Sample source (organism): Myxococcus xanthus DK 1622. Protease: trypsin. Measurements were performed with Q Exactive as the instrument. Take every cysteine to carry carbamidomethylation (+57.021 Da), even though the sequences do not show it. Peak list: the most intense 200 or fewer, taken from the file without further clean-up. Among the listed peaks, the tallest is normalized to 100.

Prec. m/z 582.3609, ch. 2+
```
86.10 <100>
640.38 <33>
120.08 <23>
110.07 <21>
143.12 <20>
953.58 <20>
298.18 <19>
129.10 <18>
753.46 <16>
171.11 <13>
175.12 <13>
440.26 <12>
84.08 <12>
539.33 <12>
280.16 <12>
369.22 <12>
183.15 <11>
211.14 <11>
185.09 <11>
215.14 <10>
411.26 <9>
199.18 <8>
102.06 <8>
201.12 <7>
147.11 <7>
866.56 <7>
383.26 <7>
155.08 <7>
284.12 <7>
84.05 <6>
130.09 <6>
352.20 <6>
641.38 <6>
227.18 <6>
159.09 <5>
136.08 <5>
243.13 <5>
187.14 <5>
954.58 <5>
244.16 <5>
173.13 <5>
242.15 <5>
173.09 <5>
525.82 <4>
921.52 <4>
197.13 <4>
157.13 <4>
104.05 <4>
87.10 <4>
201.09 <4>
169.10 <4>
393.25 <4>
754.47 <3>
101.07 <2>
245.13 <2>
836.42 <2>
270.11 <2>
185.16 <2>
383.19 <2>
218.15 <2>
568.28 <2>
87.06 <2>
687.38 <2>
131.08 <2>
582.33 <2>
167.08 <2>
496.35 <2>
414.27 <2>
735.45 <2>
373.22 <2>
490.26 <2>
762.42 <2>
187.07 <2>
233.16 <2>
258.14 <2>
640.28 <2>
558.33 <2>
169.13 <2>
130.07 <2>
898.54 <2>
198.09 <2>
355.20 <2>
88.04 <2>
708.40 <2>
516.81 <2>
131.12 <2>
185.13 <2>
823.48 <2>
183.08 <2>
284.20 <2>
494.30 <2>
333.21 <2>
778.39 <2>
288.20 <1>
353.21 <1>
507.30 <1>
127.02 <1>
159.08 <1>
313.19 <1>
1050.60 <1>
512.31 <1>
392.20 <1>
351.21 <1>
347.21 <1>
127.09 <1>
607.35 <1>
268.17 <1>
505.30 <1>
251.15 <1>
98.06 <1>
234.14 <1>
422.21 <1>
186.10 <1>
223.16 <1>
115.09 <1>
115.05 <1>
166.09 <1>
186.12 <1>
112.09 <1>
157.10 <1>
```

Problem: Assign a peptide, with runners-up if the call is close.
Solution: {"LPSLLTVAPPR": 0.99}

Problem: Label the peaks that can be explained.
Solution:
- imm(L/I), 86.10
- imm(L/I) isotope, 87.10
- imm(R-NH3), 112.09
- int(VA-CO), 143.12
- int(PS-CO), 157.10
- int(PS-H2O), 167.08
- int(AP), 169.10
- int(VA), 171.11
- int(SL-CO), 173.13
- y1, 175.12
- a2, 183.15
- int(PS), 185.09
- int(PS) isotope, 186.10
- int(LT-CO), 187.14
- int(LT-H2O), 197.13
- int(LL-CO), 199.18
- int(SL), 201.12
- b2, 211.14
- int(LT), 215.14
- int(LL), 227.18
- int(VAP), 268.17
- b3-H2O, 280.16
- b3, 298.18
- y3-NH3, 352.20
- y3, 369.22
- a4, 383.26
- b4-H2O, 393.25
- b4, 411.26
- y4, 440.26
- int(PSLLT), 512.31
- y10-H2O++, 516.81
- y10++, 525.82
- y5, 539.33
- y6, 640.38
- y6 isotope, 641.38
- y7-H2O, 735.45
- y7, 753.46
- y8, 866.56
- y9, 953.58
- y9 isotope, 954.58

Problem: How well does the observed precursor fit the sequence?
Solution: Calculated m/z 582.3610 implies an error of -0.1 ppm.

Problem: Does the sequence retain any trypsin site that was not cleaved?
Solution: Zero.

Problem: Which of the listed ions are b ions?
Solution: b2, b3 and b4.

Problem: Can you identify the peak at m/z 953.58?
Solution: m/z: 953.58 | Ion: y9 | Description: the last 9 residues (SLLTVAPPR), charge 1+